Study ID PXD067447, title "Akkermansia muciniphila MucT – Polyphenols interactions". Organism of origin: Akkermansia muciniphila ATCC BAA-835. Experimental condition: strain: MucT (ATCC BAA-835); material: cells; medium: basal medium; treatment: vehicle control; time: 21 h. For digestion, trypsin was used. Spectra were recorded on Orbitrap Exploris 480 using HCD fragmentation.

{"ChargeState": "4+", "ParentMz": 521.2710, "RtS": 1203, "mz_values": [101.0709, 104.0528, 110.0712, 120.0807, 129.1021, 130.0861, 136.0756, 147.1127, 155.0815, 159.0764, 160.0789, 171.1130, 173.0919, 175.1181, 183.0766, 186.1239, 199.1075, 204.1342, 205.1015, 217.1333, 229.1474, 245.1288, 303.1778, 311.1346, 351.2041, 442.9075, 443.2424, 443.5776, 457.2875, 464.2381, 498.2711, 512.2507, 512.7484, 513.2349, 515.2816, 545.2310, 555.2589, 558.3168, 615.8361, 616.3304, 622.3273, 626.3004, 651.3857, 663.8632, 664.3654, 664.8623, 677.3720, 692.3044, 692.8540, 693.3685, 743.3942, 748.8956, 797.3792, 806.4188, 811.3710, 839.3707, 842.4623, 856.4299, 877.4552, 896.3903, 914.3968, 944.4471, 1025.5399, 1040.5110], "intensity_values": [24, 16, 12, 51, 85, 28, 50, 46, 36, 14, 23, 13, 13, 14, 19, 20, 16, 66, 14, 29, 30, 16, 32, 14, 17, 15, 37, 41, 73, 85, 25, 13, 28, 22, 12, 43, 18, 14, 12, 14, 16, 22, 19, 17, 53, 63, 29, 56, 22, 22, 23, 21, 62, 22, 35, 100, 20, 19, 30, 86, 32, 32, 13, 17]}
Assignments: 457.2875 [y(4)], 136.0756 [imm. Y], 877.4552 [y(8)], 229.1474 [y(4)^2], 677.3720 [y(6)], 101.0709 [imm. Q], 806.4188 [y(7)], 748.8956 [y(13)^2], 183.0766 [b(2)-18], 1040.5110 [y(9)], 175.1181 [y(1)], 311.1346 [b(3)-18], 512.2507 [y(9)-17^2], 173.0919 [a(2)]
Leading candidate: EAQGSLLTNKYAEGYPGKR
Confidence: 90%
Modifications: none
Molecular formula: C91H144N26O30
Calculated monoisotopic mass: 2081.0542 Da
Precursor error: +0.3 ppm
Share of listed intensity explained: 19%
Backbone bonds with an ion: 7 of 18
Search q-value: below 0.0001
Species: Akkermansia muciniphila
Measured neutral mass: 2081.055 Da
Residues whose order the peaks leave open: E1-L6, L7-K10, G14-Y15, P16-K18
Another precursor seems to contribute: DASRDFFGK (2+), giving 147.1127 [y(1)], 204.1342 [y(2)], 351.2041 [y(3)], 498.2711 [y(4)], 545.2310 [b(5)], 839.3707 [b(7)], 856.4299 [y(7)], 896.3903 [b(8)]